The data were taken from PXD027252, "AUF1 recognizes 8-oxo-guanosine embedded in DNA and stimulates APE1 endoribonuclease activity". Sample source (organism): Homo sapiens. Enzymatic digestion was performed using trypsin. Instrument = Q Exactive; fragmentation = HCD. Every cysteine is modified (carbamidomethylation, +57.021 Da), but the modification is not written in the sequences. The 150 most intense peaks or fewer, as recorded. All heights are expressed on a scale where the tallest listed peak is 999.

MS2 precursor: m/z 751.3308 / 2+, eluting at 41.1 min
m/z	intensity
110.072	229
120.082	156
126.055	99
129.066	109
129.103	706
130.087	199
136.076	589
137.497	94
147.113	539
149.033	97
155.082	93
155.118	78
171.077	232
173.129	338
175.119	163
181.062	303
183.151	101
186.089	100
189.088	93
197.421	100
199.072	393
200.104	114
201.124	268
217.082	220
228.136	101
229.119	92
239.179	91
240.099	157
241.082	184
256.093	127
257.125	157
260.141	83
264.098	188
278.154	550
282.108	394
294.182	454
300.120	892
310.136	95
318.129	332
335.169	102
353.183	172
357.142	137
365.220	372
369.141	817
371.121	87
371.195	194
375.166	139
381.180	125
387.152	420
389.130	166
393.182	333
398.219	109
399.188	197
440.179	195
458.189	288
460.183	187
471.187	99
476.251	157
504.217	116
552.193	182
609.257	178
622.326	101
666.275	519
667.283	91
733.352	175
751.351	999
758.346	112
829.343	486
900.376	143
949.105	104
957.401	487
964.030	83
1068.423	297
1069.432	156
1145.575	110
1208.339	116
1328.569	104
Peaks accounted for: 147.11 y1 +K | 278.15 y2 +M | 393.18 y3 +D | 609.26 y5 +SE | 666.28 y6 +G | 829.34 y7 +Y | 900.38 y8 +A | 957.40 y9 +G | 217.08 b2 +ES | 318.13 b3 +T | 129.10 y1-H2O | 130.09 y1-NH3 | 260.14 y2-H2O | 375.17 y3-H2O | 504.22 y4-H2O | 1068.42 y10-NH3 | 199.07 b2-H2O | 300.12 b3-H2O | 399.19 b4-H2O | 189.09 a2 | 257.13 int. QGA | 389.13 int. GSED | 136.08 immonium Y | 667.28 y6+i | 1069.43 y10-NH3+i
Best match: ESTVQGAYGSEDMK 0.99
Mods: none; Formula: C61H96N16O26S; Error: +4.5 ppm; Share of listed intensity explained: 44%; Cleavages seen: 10 of 13; From protein: General transcription factor IIE subunit 1 (GTF2E1, P29083); Position in protein: 283-296; Taxon: Homo sapiens; Residues whose order the peaks leave open: E1-S2, V4-Q5, S10-E11